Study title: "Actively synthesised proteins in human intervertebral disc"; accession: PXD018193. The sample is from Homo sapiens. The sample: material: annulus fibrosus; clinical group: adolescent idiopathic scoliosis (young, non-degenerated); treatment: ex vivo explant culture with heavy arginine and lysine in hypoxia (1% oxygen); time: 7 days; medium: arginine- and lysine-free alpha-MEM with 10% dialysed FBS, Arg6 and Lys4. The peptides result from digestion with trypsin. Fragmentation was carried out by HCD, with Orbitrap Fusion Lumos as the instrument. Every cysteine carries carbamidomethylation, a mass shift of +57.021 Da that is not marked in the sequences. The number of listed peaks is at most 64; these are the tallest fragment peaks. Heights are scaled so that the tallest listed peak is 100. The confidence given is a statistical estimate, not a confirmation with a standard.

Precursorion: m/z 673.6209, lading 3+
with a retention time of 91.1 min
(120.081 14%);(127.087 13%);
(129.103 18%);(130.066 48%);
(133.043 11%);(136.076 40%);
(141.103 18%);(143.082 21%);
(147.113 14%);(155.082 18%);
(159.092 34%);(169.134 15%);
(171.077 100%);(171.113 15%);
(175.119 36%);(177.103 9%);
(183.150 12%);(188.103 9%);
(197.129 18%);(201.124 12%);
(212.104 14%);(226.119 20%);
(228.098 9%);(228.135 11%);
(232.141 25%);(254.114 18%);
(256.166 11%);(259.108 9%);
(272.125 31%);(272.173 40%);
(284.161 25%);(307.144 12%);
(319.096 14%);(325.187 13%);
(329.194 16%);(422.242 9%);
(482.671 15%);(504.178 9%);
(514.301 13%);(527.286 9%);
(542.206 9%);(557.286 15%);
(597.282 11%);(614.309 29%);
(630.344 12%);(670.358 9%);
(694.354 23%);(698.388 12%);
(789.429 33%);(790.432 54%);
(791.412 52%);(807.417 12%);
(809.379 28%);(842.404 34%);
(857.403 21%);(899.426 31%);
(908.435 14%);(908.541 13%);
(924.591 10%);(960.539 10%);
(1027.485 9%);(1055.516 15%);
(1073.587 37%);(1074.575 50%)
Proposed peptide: (carb)-GHGEDHCQFVDSFLDGR
Confidence: very low
Next best: n/a
Neutral mass: 2017.841 Da
Ion assignments:
(120.081 14%) = immonium F;(127.087 13%) = ?;
(129.103 18%) = ?;(130.066 48%) = ?;
(133.043 11%) = immonium C(cam);(136.076 40%) = ?;
(141.103 18%) = ?;(143.082 21%) = ?;
(147.113 14%) = ?;(155.082 18%) = ?;
(159.092 34%) = ?;(169.134 15%) = ?;
(171.077 100%) = ?;(171.113 15%) = ?;
(175.119 36%) = y1;(177.103 9%) = ?;
(183.150 12%) = ?;(188.103 9%) = ?;
(197.129 18%) = ?;(201.124 12%) = ?;
(212.104 14%) = ?;(226.119 20%) = ?;
(228.098 9%) = ?;(228.135 11%) = ?;
(232.141 25%) = y2;(254.114 18%) = ?;
(256.166 11%) = ?;(259.108 9%) = ?;
(272.125 31%) = ?;(272.173 40%) = ?;
(284.161 25%) = ?;(307.144 12%) = ?;
(319.096 14%) = ?;(325.187 13%) = ?;
(329.194 16%) = ?;(422.242 9%) = ?;
(482.671 15%) = b8(2+);(504.178 9%) = ?;
(514.301 13%) = ?;(527.286 9%) = ?;
(542.206 9%) = ?;(557.286 15%) = ?;
(597.282 11%) = ?;(614.309 29%) = ?;
(630.344 12%) = ?;(670.358 9%) = ?;
(694.354 23%) = y6;(698.388 12%) = ?;
(789.429 33%) = ?;(790.432 54%) = ?;
(791.412 52%) = ?;(807.417 12%) = ?;
(809.379 28%) = y7;(842.404 34%) = ?;
(857.403 21%) = ?;(899.426 31%) = ?;
(908.435 14%) = ?;(908.541 13%) = ?;
(924.591 10%) = ?;(960.539 10%) = ?;
(1027.485 9%) = ?;(1055.516 15%) = y9;
(1073.587 37%) = ?;(1074.575 50%) = ?